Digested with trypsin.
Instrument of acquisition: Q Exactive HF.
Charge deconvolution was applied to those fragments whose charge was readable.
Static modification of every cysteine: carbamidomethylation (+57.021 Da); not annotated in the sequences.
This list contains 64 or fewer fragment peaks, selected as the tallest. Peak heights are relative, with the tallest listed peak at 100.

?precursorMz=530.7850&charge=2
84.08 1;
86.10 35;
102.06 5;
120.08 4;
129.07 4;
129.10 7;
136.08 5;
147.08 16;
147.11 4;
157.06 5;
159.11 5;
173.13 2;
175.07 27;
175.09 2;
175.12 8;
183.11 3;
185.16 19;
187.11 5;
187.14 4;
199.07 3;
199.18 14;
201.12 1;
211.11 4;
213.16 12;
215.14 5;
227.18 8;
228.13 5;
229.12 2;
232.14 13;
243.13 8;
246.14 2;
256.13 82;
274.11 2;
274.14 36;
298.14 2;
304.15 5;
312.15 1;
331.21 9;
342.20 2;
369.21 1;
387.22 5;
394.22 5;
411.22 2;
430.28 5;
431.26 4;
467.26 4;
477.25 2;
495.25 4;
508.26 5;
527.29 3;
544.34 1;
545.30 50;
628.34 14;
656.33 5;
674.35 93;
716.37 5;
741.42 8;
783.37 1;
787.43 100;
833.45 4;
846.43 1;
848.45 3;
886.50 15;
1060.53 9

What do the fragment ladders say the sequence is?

A precursor at m/z 530.7850 with charge 2+ means a neutral mass of 1059.555 Da.

y series read C-terminus first; origin at water plus a proton (19.018):
y1 175.12: +156.10 = R
y2 232.14: +57.02 = G
y3 331.21: +99.07 = V
y4 430.28: +99.07 = V
y5 545.30: +115.02 = perhaps D
y6 674.35: +129.05 = E
y7 787.43: +113.08 = L/I
y8 886.50: +99.07 = V
Step from the final y ion to the whole peptide (MH+): 174.06 = perhaps S + S

b ions in order from the N-terminus, measured from a proton (1.007):
b2 175.07: +174.06 = perhaps S + S
b3 274.14: +99.07 = V
b4 387.22: +113.08 = L/I

Partial sequence: <gap 174.06>VLE<gap 115.02>VVGR. Read L as L or I.

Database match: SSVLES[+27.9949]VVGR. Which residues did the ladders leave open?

The gap of 174.06 is SS, calculated 174.064.
The gap of 115.02 is S[+27.9949], calculated 115.027.
Peptide mass: 1059.556 Da (calculated).

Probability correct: 90%
Ion assignments: 175.12 -> y1 | 232.14 -> y2 | 331.21 -> y3 | 430.28 -> y4 | 545.30 -> y5 | 674.35 -> y6 | 787.43 -> y7 | 394.22 -> y7++ | 886.50 -> y8 | 175.07 -> b2 | 274.14 -> b3 | 387.22 -> b4 | 527.29 -> y5-H2O | 656.33 -> y6-H2O | 157.06 -> b2-H2O | 256.13 -> b3-H2O | 369.21 -> b4-H2O | 147.08 -> a2 | 246.14 -> a3 | 159.11 -> internal-SV-CO | 185.16 -> internal-VL-CO | 187.11 -> internal-SV | 213.16 -> internal-VL | 215.14 -> internal-LE-CO | 243.13 -> internal-LE | 342.20 -> internal-VLE | 86.10 -> Imm-L/I | 102.06 -> Imm-E